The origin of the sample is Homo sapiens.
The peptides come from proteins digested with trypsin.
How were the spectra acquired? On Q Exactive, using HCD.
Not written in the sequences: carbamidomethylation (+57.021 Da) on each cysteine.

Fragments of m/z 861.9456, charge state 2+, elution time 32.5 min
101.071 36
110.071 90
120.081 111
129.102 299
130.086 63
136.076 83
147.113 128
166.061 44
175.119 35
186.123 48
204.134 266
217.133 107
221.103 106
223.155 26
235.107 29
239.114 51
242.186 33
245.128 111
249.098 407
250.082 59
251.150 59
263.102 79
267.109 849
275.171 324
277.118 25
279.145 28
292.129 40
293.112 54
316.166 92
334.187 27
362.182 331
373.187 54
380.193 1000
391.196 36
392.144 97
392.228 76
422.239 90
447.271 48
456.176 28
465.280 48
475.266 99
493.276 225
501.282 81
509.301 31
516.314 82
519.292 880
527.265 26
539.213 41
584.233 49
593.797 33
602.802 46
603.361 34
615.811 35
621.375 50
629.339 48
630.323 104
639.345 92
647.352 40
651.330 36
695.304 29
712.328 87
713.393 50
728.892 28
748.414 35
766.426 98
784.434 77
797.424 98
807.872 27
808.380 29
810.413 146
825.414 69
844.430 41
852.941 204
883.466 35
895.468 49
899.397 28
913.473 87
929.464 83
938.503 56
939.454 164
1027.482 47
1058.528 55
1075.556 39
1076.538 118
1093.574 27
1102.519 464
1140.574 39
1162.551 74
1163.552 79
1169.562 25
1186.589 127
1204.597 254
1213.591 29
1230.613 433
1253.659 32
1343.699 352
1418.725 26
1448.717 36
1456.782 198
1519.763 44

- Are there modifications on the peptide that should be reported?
  The answer is no.

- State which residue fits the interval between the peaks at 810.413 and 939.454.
  Difference 129.041, in line with glutamate (E) (residue mass 129.043).

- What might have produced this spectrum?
  EHLLKYEYQPFAGK (prob. 0.99)

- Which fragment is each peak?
  380.193 is b(3), 519.292 is y(5), 267.109 is b(2), 1102.519 is y(9), 1230.613 is y(10), 249.098 is b(2)-H2O, 1343.699 is y(11), 362.182 is b(3)-H2O, 275.171 is y(3), 129.102 is y(1)-H2O, 204.134 is y(2), 1204.597 is b(9), 493.276 is b(4), 852.941 is precursor-H2O(2+), 1456.782 is y(12), 939.454 is y(8), 810.413 is y(7), 147.113 is y(1), 1186.589 is b(9)-H2O, 1076.538 is b(8), 245.128 is int PF, 120.081 is immonium F, 217.133 is int PF-CO, 630.323 is y(6)-NH3, 475.266 is b(4)-H2O, 797.424 is y(13)(2+), 766.426 is b(6)-H2O, 316.166 is int PFA, 110.071 is immonium H, 422.239 is y(4), 913.473 is b(7), 136.076 is immonium Y, 784.434 is b(6), 130.086 is y(1)-NH3, 251.150 is int HL, 1058.528 is b(8)-H2O, 293.112 is int YE, 373.187 is int QPF, 239.114 is a(2), 621.375 is b(5), 895.468 is b(7)-H2O, 584.233 is int YEYQ, 186.123 is y(2)-H2O, 465.280 is a(4), 602.802 is b(9)(2+), 1519.763 is b(12), 647.352 is y(6), 292.129 is int YQ, 1448.717 is b(11), 651.330 is b(10)(2+), 101.071 is immonium Q, 615.811 is y(10)(2+), 603.361 is b(5)-H2O, 593.797 is b(9)-H2O(2+), 242.186 is int LK, 1213.591 is y(10)-NH3, 456.176 is int YEY, 728.892 is y(12)(2+), 223.155 is int HL-CO

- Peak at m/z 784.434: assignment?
  Peak at m/z 784.434, assigned b(6): the first 6 residues (EHLLKY), charge 1+.